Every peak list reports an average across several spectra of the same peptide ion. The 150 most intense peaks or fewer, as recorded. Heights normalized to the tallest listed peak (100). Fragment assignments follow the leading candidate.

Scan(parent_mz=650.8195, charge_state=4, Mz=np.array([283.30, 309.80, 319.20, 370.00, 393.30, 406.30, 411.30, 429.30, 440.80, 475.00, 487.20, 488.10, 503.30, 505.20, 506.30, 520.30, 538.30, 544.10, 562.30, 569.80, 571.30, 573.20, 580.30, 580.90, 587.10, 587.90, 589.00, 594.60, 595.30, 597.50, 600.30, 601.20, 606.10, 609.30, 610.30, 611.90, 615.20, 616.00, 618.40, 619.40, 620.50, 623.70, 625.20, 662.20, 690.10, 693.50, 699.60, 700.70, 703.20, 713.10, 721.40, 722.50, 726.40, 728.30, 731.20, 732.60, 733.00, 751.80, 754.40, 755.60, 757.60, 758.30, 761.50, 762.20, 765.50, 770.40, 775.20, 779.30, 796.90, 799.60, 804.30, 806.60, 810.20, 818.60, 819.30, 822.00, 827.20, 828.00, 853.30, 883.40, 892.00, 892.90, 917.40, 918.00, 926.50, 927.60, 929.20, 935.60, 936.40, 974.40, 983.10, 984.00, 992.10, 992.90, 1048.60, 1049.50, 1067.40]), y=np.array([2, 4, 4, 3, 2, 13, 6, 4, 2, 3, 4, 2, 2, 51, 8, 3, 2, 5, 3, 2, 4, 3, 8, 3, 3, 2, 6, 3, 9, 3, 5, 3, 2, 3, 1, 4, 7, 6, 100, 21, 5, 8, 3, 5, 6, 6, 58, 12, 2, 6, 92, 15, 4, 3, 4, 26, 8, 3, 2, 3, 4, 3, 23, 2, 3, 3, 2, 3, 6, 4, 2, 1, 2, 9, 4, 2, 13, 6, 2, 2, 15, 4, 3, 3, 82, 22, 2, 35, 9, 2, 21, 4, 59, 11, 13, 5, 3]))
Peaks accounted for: 319.20 = y3 +DGK, 406.30 = y4 +S, 505.20 = y5 +V, 618.40 = y6 +L, 818.60 = y8 +SI, 580.30 = y11++ +PDE, 721.40 = b11++, 892.00 = b14++ +PDE, 595.30 = b14+++, 935.60 = b15++ +S, 992.10 = b16++ +I, 699.60 = b17+++ +L, 732.60 = b18+++ +V, 926.50 = b15-H2O++, 983.10 = b16-H2O++, 1048.60 = b17++ or b8-NH3, 506.30 = y5 isotope, 619.40 = y6 isotope
Possible sequences:
* RPNLFNWHM[Oxidation]TQPDESILVSDGK - 0.90
Monoisotopic mass: 2599.2489 Da
Protein: Outer-membrane lipoprotein carrier protein (lolA, P61316)
Protein's organism: Escherichia coli
Residues whose order the peaks leave open: R1-Q11, P12-E14, D20-K22

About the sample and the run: Sample organism: Escherichia coli. The fragments were produced by CID. Fragment masses are of low resolution, good to about 0.5 m/z.